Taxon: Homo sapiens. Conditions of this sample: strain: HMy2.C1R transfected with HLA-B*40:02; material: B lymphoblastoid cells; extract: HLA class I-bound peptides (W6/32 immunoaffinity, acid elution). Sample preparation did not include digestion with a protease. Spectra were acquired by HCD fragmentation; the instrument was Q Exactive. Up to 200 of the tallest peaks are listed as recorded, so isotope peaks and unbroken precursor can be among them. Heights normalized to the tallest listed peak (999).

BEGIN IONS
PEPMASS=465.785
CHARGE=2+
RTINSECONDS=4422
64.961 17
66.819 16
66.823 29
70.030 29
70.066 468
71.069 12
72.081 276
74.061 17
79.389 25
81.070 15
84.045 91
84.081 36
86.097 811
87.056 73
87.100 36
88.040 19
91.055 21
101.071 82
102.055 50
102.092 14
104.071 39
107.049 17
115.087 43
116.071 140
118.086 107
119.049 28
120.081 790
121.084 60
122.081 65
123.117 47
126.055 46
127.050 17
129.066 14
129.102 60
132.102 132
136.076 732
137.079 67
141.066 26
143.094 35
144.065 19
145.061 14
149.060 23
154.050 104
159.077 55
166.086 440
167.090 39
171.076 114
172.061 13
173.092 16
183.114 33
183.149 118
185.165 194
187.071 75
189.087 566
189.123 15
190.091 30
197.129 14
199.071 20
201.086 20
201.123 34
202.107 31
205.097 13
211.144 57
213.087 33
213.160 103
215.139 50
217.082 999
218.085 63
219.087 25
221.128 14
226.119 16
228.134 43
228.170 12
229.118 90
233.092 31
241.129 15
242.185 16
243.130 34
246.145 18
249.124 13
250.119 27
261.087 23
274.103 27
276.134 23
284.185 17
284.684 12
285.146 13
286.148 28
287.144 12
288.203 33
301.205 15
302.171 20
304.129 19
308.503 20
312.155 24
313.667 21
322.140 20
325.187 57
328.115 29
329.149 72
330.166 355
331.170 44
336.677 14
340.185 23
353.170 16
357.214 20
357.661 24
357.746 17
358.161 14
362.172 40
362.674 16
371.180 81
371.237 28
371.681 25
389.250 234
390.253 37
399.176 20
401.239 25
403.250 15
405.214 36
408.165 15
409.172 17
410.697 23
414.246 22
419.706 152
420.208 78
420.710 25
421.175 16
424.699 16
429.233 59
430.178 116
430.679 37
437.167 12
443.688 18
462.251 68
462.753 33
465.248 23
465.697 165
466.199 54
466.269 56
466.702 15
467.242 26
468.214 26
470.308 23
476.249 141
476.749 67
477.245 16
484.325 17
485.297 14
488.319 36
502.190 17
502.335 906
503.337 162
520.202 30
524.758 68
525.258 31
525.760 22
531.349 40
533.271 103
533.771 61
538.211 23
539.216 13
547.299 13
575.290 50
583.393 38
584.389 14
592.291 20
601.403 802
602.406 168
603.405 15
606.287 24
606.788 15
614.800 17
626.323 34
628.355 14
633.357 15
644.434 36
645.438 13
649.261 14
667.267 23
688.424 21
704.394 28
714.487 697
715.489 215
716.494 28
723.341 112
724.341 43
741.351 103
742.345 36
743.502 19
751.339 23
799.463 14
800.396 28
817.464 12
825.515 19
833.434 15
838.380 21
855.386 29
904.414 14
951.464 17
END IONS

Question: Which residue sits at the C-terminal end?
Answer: Residue: leucine or isoleucine (L/I).

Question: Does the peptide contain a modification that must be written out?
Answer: Negative.

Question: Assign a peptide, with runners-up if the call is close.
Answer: {"SELVLTRL": 0.99}

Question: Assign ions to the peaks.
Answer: 132.10 y1; 288.20 y2; 389.25 y3; 502.34 y4; 601.40 y5; 301.21 y5^2; 714.49 y6; 357.75 y6^2; 217.08 b2; 330.17 b3; 429.23 b4; 799.46 b7; 371.24 y3-H2O; 484.33 y4-H2O; 583.39 y5-H2O; 825.52 y7-H2O; 199.07 b2-H2O; 312.16 b3-H2O; 189.09 a2; 302.17 a3; 401.24 a4; 185.17 int(LV-CO); 197.13 int(LT-H2O); 213.16 int(LV); 215.14 int(LT); 470.31 int(VLTR); 72.08 Imm-V; 74.06 Imm-T; 84.05 Imm-E-H2O; 86.10 Imm-L/I; 102.06 Imm-E; 87.10 Imm-L/I 13C; 190.09 a2 13C; 218.09 b2 13C; 331.17 b3 13C; 390.25 y3 13C; 503.34 y4 13C; 602.41 y5 13C; 603.41 y5 13C2; 715.49 y6 13C; 716.49 y6 13C2

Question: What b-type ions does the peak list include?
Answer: b2, b3, b4 and b7.

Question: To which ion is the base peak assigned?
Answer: The peak at m/z 217.082 is b2: the first 2 residues (SE), charge 1+.

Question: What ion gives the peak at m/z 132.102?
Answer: The signal at m/z 132.102 is annotated y1: the last residue (L), charge 1+.